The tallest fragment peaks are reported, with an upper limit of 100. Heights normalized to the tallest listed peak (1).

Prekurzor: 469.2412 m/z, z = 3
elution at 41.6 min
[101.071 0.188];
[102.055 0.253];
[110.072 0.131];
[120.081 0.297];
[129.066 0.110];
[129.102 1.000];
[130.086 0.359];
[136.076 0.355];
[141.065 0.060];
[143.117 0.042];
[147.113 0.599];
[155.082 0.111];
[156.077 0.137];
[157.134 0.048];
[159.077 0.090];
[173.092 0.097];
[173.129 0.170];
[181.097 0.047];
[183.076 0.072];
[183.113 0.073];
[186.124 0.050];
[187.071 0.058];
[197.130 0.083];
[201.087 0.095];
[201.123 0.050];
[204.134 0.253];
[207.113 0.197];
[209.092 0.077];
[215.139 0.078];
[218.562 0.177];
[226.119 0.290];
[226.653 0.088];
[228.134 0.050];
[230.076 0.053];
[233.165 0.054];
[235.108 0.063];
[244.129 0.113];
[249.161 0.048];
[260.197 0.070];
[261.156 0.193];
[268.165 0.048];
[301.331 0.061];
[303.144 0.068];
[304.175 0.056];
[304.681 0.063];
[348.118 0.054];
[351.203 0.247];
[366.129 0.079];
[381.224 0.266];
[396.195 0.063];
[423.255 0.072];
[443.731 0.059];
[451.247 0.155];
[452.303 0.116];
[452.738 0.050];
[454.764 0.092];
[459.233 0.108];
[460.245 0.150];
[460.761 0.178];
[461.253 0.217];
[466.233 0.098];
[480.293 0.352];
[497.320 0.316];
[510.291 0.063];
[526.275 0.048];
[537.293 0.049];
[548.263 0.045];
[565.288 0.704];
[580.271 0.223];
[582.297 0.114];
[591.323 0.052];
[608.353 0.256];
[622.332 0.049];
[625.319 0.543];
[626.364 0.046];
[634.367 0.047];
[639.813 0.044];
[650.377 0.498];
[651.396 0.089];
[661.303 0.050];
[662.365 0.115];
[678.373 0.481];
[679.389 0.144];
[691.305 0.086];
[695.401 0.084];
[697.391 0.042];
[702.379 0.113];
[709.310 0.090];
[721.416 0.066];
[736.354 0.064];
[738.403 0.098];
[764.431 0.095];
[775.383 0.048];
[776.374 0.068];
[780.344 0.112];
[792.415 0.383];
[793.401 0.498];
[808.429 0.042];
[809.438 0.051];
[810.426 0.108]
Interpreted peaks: imm. Q at 101.071; a1 at 102.055; imm. F at 120.081; y1-H2O at 129.102; y1-NH3 at 130.086; y1 at 147.113; y2-H2O at 186.124; y2 at 204.134; a2 at 215.139; b5-H2O²⁺ at 304.681; y3 at 351.203; b3-H2O at 381.224; y4 at 466.233; b4-H2O at 480.293; internal IRVQ at 497.320; y5 at 580.271; y10²⁺ at 582.297; b5-H2O at 608.353; b5 at 626.364; b6-H2O at 679.389; y6-H2O at 691.305; b6 at 697.391; y6 at 709.310; y7 at 780.344; b7-H2O at 808.429
Suggested sequence: EIRVQAENDFGK
Conf.: 99%
Modifications: none
Molecular formula: C60H96N18O21
Calculated mass: 1404.6997 Da
Error: +1.4 ppm
Backbone bonds with an ion: 8 of 11
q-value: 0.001
Protein: Neurofascin (Nfasc, Q810U3)
Measured neutral mass: 1404.702 Da
Termini: one end was not made by the enzyme

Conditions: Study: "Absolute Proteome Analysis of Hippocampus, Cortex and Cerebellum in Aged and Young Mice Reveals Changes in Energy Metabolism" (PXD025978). The sample was obtained from Mus musculus. Recorded for this sample: strain: C57BL/10J; extract: SDS lysate, MED FASP LysC and trypsin digest. The protein sample was treated with trypsin for digestion. Measured on Q Exactive HF (HCD).